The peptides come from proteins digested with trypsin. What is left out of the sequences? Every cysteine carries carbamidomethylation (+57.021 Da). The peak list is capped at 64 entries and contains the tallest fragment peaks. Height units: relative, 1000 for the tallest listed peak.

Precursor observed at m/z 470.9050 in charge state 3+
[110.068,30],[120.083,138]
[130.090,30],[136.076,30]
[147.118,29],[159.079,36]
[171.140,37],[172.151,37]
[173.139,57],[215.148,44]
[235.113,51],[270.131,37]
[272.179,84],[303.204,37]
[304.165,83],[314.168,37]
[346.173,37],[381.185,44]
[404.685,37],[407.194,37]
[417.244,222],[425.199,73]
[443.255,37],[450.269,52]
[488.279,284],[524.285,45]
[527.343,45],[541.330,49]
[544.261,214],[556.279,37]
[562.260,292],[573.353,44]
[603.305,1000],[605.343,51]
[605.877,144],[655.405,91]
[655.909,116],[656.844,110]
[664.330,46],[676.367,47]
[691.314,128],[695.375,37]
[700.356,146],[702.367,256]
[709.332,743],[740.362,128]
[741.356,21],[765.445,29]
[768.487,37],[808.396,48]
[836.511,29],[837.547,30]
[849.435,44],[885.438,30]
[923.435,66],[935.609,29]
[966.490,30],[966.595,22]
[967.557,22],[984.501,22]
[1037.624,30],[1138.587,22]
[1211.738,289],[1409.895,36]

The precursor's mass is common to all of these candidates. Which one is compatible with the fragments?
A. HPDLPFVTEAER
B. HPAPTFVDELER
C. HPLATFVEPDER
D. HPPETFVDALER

HPPETFVDALER (D). Totals of matched b and y ions: 1 for A, 2 for B, 1 for C and 10 for D.

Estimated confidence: secure
Peak annotations:
603.305 y5
709.332 b6
562.260 b5
488.279 y4
702.367 y6
417.244 y3
544.261 b5-H2O
120.083 imm F
691.314 b6-H2O
304.165 y2
425.199 internal PPET
923.435 b8
808.396 b7
849.435 y7
314.168 internal ALE